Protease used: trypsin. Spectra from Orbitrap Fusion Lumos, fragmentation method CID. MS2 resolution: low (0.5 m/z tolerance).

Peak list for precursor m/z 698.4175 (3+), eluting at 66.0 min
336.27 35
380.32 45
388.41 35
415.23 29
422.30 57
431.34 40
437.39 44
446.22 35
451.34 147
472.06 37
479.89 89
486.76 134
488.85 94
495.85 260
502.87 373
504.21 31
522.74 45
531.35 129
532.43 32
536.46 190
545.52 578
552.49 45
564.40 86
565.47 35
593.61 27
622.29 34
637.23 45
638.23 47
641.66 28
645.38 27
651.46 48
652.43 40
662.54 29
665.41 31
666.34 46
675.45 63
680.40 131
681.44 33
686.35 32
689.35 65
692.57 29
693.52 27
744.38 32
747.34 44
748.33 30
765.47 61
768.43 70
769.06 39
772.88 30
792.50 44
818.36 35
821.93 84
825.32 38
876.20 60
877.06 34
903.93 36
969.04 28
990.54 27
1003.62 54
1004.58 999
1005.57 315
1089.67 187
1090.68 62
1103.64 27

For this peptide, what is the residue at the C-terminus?
Lysine, symbol K.

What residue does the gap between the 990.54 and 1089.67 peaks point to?
Observed difference: 99.13. Matching residue: valine (V). Residue mass: 99.07.

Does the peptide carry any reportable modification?
Yes, specifically a TMTpro tag on K6 and a TMTpro tag on K13.

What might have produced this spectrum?
  VESEIK(tmtpro)VPDVELK(tmtpro), 99%

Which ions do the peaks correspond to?
1004.58  y6
545.52  b7++
502.87  y6++
1005.57  y6 13C
495.85  b6++
536.46  b7-H2O++
1089.67  b7
451.34  y1
486.76  b6-H2O++
564.40  y2
821.93  b12++
675.45  y3-H2O
1090.68  b7 13C
765.47  b11++
651.46  b9++
552.49  y7++
792.50  y4
565.47  y2 13C
990.54  b6
1103.64  y7